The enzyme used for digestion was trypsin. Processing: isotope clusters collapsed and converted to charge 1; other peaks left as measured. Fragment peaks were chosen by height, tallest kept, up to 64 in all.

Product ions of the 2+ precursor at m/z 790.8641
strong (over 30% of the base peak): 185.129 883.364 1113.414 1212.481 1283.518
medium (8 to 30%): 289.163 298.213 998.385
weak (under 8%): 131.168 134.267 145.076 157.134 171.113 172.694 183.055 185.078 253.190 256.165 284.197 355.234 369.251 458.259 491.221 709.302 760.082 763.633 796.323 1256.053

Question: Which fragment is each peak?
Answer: 289.163 y2; 491.221 y4; 709.302 y6; 796.323 y7; 883.364 y8; 998.385 y9; 1113.414 y10; 1212.481 y11; 1283.518 y12; 185.129 b2; 298.213 b3; 369.251 b4; 157.134 a2; 171.113 internal AV; 256.165 internal AIA; 284.197 internal IAV; 355.234 internal AIAV

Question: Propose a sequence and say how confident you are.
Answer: IAIAVDDSSSMSDNR, confident, 99%